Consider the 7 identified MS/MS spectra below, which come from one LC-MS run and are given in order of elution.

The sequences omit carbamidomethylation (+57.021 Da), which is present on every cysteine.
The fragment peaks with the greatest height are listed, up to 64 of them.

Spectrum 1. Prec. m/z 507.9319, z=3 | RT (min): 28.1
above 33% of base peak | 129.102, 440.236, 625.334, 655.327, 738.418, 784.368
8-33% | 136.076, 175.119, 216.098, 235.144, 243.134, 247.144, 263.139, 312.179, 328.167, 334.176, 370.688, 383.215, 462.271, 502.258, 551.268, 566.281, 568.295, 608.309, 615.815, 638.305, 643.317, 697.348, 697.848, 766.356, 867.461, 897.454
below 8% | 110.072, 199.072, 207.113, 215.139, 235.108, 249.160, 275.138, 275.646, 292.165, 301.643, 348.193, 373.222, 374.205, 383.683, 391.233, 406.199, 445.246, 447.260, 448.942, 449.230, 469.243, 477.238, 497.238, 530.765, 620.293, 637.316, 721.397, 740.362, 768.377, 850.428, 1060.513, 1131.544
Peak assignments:
imm. H: 110.072
imm. Y: 136.076
y1: 175.119
internal AY-CO: 207.113
internal IE-CO: 215.139
internal SQ: 216.098
internal AY: 235.108
internal YV-CO: 235.144
internal IE: 243.134
internal YV: 263.139
b2-NH3: 275.138
b2: 292.165
y2: 312.179
y6++: 328.167
internal YVA: 334.176
internal AYI: 348.193
b3-H2O: 373.222
b3-NH3: 374.205
y3: 383.215
y7-H2O++: 383.683
b3: 391.233
internal YIE: 406.199
y4: 440.236
b4-NH3: 445.246
internal VAYI: 447.260
y8++: 449.230
b4: 462.271
internal AYIE: 477.238
internal YVAY: 497.238
prec-NH3+++: 502.258
y9++: 530.765
y5-NH3: 551.268
y10++: 566.281
y5: 568.295
b5-NH3: 608.309
y11++: 615.815
b5: 625.334
y6-H2O: 637.316
y6-NH3: 638.305
y6: 655.327
y12++: 697.348
y12++ 13C: 697.848
b6-NH3: 721.397
b6: 738.418
y7-H2O: 766.356
y7: 784.368
b7-NH3: 850.428
b7: 867.461
y8: 897.454
y9: 1060.513
y10: 1131.544
Best hit: KYVAYIESQGAHR (99%)
From protein: Lysine-specific demethylase 4B (KDM4B, O94953)
Residues whose order the peaks leave open: none

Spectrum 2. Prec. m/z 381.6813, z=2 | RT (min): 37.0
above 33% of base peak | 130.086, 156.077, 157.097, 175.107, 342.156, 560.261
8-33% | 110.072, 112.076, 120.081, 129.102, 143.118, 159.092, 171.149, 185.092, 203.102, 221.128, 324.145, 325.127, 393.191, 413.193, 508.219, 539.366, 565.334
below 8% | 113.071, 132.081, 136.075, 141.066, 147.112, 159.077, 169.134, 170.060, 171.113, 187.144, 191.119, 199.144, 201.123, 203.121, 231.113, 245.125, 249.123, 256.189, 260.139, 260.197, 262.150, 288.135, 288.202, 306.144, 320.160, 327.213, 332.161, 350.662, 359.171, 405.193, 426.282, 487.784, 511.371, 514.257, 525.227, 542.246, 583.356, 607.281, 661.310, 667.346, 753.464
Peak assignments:
imm. H: 110.072
imm. F: 120.081
y1: 156.077
imm. W: 159.092
a2: 175.107
b2-H2O: 185.092
b2: 203.102
internal TF-CO: 221.128
internal TF-H2O: 231.113
internal TF: 249.123
internal TFA: 320.160
y2-H2O: 324.145
b3-H2O: 332.161
y2: 342.156
internal FAW: 405.193
y3: 413.193
y4: 560.261
b5: 607.281
y5: 661.310
Best hit: TTFAWH (99%)
Residues whose order the peaks leave open: none

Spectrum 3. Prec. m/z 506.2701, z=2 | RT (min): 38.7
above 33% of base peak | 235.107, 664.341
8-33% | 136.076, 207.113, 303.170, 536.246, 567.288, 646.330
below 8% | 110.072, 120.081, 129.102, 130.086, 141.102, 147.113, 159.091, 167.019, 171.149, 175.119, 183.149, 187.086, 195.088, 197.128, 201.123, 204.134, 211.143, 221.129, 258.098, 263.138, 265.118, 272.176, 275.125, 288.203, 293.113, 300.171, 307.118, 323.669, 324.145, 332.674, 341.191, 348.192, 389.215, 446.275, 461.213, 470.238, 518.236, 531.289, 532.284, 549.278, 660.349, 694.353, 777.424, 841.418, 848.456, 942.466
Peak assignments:
imm. H: 110.072
y1-H2O: 129.102
y1-NH3: 130.086
imm. Y: 136.076
y1: 147.113
internal IP-CO: 183.149
internal HG: 195.088
y2: 204.134
a2: 207.113
internal IP: 211.143
b2: 235.107
y6-H2O++: 323.669
y6++: 332.674
y3: 341.191
b3: 348.192
y7++: 389.215
internal PPEH: 461.213
y4: 470.238
internal PPEHG: 518.236
y5-H2O: 549.278
y5: 567.288
y6-H2O: 646.330
y6: 664.341
y7: 777.424
y8: 848.456
Best hit: YAIPPEHGK (90%)
Residues whose order the peaks leave open: none

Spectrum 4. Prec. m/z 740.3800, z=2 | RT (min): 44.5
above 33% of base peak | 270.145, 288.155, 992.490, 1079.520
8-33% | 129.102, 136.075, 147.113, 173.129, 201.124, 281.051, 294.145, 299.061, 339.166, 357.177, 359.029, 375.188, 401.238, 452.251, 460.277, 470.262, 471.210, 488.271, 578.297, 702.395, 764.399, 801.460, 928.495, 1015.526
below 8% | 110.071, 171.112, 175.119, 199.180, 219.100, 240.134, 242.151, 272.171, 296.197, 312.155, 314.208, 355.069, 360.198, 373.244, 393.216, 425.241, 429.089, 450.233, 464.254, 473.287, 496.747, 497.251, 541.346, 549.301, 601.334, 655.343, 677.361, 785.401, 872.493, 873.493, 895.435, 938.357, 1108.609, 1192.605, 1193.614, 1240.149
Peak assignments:
y1-H2O: 129.102
y1: 147.113
internal AV: 171.112
internal SL-CO: 173.129
internal SL: 201.124
b3-H2O: 270.145
b3: 288.155
y2: 294.145
internal SLL-H2O: 296.197
internal SLL: 314.208
a4: 373.244
y3: 393.216
b4: 401.238
a5: 460.277
y4: 464.254
b5-H2O: 470.262
b5: 488.271
y9++: 496.747
y9++ 13C: 497.251
y5: 578.297
y6: 677.361
y7: 764.399
y8: 895.435
y9-CH4SO: 928.495
y9: 992.490
y10-CH4SO: 1015.526
y10: 1079.520
y11: 1192.605
Best hit: SSLLSPMSVNAVM(ox)K (99%)
From protein: T-complex protein 1 subunit delta (CCT4, P50991)
Residues whose order the peaks leave open: S1-L3

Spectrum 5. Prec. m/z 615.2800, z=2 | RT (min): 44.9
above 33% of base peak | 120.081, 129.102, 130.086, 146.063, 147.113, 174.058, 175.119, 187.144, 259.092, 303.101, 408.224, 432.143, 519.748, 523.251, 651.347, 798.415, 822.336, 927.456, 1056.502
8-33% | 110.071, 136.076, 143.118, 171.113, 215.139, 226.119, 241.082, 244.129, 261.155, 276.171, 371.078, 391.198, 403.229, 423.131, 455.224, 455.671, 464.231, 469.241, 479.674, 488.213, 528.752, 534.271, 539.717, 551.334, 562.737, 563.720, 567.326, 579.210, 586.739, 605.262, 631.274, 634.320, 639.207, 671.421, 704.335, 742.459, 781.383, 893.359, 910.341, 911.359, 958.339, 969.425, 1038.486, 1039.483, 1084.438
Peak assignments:
imm. F: 120.081
y1-H2O: 129.102
y1-NH3: 130.086
a1: 146.063
y1: 147.113
b1: 174.058
internal EE-H2O: 241.082
y2-NH3: 244.129
internal EE: 259.092
y2: 261.155
internal FK: 276.171
b2: 303.101
y3-NH3: 391.198
y3: 408.224
b3: 432.143
y7-H2O++: 455.224
y7++: 464.231
y8-H2O++: 519.748
y4: 523.251
y8++: 528.752
b4: 579.210
y5-NH3: 634.320
y5: 651.347
y6-NH3: 781.383
y6: 798.415
b6: 822.336
y7: 927.456
y8-H2O: 1038.486
y8-H2O 13C: 1039.483
y8: 1056.502
Best hit: (ac)-MEEFKDFNK (99%)
From protein: Lysine-specific demethylase 4B (KDM4B, O94953)
Residues whose order the peaks leave open: none

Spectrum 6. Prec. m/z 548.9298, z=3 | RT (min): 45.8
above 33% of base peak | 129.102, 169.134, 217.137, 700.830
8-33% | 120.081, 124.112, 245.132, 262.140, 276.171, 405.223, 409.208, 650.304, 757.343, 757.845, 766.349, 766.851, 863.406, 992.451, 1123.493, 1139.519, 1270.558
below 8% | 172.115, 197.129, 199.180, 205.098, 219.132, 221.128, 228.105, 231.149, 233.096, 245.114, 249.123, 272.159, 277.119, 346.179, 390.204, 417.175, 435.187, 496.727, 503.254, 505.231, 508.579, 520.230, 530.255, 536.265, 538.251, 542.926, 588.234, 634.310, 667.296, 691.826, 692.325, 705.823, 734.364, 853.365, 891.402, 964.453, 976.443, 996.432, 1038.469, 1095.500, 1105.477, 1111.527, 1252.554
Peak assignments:
imm. F: 120.081
internal MT-CO: 205.098
a2: 217.137
internal TF-CO: 221.128
internal MT: 233.096
y2-NH3: 245.114
b2: 245.132
internal TF: 249.123
y2: 262.140
internal FK: 276.171
internal EF: 277.119
b3: 346.179
internal TFR: 405.223
y3: 409.208
internal MTFR: 536.265
y4: 538.251
prec-H2O+++: 542.926
internal PTMEE: 588.234
y10++: 650.304
y5: 667.296
y11-H2O++: 691.826
b11++: 692.325
y11++: 700.830
y12-H2O++: 757.343
y12-H2O++ 13C: 757.845
y12++: 766.349
y12++ 13C: 766.851
y8: 996.432
Best hit: IMTFRPTMEEFKD (99%)
From protein: Lysine-specific demethylase 4B (KDM4B, O94953)
Residues whose order the peaks leave open: F4-R5, P6-M8, K12-D13

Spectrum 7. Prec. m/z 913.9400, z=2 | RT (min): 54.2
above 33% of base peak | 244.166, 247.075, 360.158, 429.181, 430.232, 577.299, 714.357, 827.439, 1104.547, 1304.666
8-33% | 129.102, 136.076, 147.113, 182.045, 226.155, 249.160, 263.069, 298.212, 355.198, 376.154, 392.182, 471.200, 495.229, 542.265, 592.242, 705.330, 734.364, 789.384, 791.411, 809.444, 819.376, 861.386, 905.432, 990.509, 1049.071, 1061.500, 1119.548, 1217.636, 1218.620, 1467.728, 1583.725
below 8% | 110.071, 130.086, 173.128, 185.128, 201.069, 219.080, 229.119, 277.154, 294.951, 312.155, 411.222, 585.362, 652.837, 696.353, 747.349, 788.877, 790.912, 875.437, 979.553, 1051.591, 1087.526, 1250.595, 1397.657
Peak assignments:
imm. H: 110.071
y1-H2O: 129.102
y1-NH3: 130.086
imm. Y: 136.076
y1: 147.113
a2: 219.080
y2-H2O: 226.155
internal DL: 229.119
y2: 244.166
b2: 247.075
internal LY-CO: 249.160
internal LY: 277.154
y3-H2O: 355.198
b3: 360.158
internal DLY: 392.182
y4: 430.232
internal HFGE: 471.200
y5: 577.299
b5-H2O: 592.242
y11++: 652.837
y6-H2O: 696.353
b6-H2O: 705.330
y6: 714.357
y12++: 734.364
y13++: 790.912
b7-H2O: 819.376
y7: 827.439
prec-NH3++: 905.432
y8: 990.509
y9-NH3: 1087.526
y9: 1104.547
y10: 1217.636
b10: 1250.595
y11: 1304.666
b11: 1397.657
y12: 1467.728
b13: 1583.725
Best hit: MDLYSINYLHFGEPK (99%)
Residues whose order the peaks leave open: M1-D2, G12-E13

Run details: Sample origin: Homo sapiens. How were the ions fragmented? By HCD.